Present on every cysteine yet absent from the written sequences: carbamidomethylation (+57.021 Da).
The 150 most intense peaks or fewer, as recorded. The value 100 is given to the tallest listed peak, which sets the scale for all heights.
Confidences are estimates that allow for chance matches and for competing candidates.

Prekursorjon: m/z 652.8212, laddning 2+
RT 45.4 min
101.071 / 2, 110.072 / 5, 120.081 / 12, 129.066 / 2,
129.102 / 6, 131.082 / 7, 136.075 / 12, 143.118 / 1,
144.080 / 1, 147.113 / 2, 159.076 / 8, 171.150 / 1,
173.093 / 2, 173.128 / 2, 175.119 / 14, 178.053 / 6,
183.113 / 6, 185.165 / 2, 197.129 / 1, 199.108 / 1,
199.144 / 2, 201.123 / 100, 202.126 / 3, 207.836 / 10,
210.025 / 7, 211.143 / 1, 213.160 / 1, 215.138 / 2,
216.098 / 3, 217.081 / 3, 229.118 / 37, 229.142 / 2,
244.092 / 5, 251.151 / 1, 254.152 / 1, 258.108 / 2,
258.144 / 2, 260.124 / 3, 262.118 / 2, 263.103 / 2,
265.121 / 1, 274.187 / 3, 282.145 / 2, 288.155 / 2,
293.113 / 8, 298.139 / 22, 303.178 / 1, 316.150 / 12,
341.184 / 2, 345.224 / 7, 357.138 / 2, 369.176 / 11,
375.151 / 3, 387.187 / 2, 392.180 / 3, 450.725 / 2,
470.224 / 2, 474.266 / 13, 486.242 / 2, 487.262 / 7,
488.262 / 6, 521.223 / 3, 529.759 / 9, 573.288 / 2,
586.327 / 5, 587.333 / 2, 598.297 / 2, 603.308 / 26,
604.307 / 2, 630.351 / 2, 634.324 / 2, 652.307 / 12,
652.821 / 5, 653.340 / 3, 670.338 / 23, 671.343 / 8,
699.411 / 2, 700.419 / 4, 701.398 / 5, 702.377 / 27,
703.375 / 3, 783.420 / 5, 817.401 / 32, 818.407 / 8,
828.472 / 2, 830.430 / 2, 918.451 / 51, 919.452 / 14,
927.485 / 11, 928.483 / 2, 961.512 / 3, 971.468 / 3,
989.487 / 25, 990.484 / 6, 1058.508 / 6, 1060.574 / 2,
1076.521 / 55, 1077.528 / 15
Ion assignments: 131.082 = SA-CO internal, 159.076 = SA internal, 173.093 = AT internal, 175.119 = y1, 201.123 = a2, 202.126 = a2 isotope, 217.081 = TD internal, 229.118 = b2, 260.124 = SAT internal, 274.187 = y2, 288.155 = a3, 298.139 = b3-H2O, 316.150 = b3, 345.224 = y3, 369.176 = b4-H2O, 375.151 = SATD internal, 387.187 = b4, 450.725 = y8-H2O++, 470.224 = b5-H2O, 474.266 = y4, 486.242 = y9-H2O++, 529.759 = y10-H2O++, 603.308 = y5, 604.307 = y5 isotope, 652.821 = p++, 702.377 = y6, 703.375 = y6 isotope, 817.401 = y7, 818.407 = y7 isotope, 918.451 = y8, 919.452 = y8 isotope, 971.468 = y9-H2O, 989.487 = y9, 990.484 = y9 isotope, 1058.508 = y10-H2O, 1076.521 = y10, 1077.528 = y10 isotope
Top candidate: DLSATDVEEAVR 0.99
Modifications: none; Elemental formula: C53H89N15O23; Calculated monoisotopic mass: 1303.6256 Da; Mass error: +1.7 ppm; Share of listed intensity explained: 69%; Cleavages seen: 10 of 11; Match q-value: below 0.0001; Taxon: Amycolatopsis mediterranei; Measured neutral mass: 1303.628 Da; Residues whose order the peaks leave open: D1-L2

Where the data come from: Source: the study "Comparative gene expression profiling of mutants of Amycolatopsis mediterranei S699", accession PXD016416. This one is from Amycolatopsis mediterranei S699. Digestion: trypsin. Data acquired on Q Exactive.